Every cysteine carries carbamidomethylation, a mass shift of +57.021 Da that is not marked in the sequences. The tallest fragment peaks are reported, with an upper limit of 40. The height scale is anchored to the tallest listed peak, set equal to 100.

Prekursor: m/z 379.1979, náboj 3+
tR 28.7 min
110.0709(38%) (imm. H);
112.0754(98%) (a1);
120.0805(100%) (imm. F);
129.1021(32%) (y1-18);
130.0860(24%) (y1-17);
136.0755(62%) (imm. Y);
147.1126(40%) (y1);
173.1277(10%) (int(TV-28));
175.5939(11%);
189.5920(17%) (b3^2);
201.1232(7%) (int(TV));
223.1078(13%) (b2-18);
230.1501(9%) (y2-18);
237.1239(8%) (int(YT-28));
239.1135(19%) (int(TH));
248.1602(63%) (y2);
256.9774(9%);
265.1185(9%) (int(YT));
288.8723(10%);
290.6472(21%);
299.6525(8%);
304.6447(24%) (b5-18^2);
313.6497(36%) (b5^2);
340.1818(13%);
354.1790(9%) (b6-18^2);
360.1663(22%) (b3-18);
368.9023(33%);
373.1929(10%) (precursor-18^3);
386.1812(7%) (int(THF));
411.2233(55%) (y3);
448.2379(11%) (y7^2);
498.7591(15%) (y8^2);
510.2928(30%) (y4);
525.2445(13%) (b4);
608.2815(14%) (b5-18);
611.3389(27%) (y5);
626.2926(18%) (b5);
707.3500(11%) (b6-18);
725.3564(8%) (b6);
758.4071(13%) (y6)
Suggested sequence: (ac)-PTHFTVYTK [confident]
PTMs: acetylation on the N-terminus
Calculated monoisotopic mass: 1134.5710 Da
Error: +0.8 ppm
Backbone bonds with an ion: 8 of 8
From protein: Filamin-B (FLNB, O75369)
Protein's organism: Homo sapiens
Order not shown by the fragments: none

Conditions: The sample originates from Homo sapiens. Digestion was done with trypsin. Fragmentation used: HCD.